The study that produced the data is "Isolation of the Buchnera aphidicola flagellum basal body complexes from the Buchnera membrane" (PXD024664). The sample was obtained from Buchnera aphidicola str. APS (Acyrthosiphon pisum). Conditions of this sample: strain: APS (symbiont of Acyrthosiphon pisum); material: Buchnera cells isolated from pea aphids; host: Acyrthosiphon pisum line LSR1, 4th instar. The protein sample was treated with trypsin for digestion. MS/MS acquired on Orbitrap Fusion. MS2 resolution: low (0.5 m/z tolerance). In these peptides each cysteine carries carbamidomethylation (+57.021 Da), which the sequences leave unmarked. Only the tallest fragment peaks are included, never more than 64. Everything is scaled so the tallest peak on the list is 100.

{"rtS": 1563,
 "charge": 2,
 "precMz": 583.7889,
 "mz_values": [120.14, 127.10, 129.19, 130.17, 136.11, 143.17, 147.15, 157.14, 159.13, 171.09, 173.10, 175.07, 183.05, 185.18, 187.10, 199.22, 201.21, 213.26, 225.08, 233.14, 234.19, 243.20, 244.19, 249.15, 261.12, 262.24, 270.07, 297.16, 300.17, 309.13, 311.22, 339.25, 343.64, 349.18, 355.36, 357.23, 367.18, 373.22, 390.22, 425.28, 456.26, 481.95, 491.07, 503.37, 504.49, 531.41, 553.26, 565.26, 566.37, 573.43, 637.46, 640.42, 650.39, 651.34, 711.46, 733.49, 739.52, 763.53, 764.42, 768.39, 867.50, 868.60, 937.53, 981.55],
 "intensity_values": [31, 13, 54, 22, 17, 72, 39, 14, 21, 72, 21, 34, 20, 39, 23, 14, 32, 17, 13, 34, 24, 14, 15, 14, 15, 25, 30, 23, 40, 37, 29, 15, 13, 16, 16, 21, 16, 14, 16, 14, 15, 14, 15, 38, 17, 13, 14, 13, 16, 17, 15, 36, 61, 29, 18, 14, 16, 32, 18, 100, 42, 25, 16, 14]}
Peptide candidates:
* GLEVGASGFDSK [near certain]
Monoisotopic mass: 1165.5615 Da
Backbone bonds with an ion: 9 of 11
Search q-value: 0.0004
Protein: Carbamoyl phosphate synthase large chain (carB, P57244)
Position in protein: 401-412
Interpreted peaks: y1 = 147.15, y2 = 234.19, y3 = 349.18, y5 = 553.26, y6 = 640.42, y7 = 711.46, y8 = 768.39, y9 = 867.50, b2 = 171.09, b3 = 300.17, b5 = 456.26, y1-H2O = 129.19, a2 = 143.17, immonium F = 120.14, y9 iso1 = 868.60